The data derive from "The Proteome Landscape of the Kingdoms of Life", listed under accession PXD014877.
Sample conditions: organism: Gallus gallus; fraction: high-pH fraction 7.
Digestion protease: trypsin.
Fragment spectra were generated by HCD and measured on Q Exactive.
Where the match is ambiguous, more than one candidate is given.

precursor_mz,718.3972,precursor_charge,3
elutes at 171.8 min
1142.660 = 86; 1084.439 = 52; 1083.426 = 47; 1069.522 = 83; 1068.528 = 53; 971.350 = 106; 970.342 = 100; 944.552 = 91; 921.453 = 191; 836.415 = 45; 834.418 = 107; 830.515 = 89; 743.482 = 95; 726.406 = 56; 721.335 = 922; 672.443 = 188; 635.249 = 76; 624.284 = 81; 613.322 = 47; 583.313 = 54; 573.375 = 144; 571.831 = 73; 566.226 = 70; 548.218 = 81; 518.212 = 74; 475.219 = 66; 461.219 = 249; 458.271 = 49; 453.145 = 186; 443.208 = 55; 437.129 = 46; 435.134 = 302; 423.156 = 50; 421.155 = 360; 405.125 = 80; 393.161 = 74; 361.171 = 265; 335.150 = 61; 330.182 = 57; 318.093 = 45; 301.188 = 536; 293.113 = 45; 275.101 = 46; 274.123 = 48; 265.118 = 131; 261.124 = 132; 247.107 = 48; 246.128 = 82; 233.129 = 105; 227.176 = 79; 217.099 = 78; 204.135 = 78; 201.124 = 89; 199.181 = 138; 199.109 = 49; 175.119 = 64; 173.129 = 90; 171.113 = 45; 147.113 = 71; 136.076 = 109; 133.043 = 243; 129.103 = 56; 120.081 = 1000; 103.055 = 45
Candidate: ILDSPSIVADPTNSAVTLALR
How sure: very likely, 90%
Competing matches: none in contention
Elemental formula: C94H161N25O32 | Explained intensity: 14% | Organism: Gallus gallus
Peak assignments: 175.119 -> y_1 | 199.181 -> a_2 | 227.176 -> b_2 | 571.831 -> y_11^2+ | 573.375 -> y_5 | 613.322 -> b_6 | 672.443 -> y_6 | 726.406 -> b_7 | 743.482 -> y_7 | 830.515 -> y_8 | 944.552 -> y_9 | 1142.660 -> y_11
Probably mixed in: EYC[+57.0215]ISSDDLFSLPYC[+57.0215]PGK [z=3] - 147.113 -> y_1 | 204.135 -> y_2 | 293.113 -> b_2 | 301.188 -> y_3 | 453.145 -> b_3 | 461.219 -> y_4 | 566.226 -> b_4 | 624.284 -> y_5 | 721.335 -> y_6 | 834.418 -> y_7 | 921.453 -> y_8 | 1068.528 -> y_9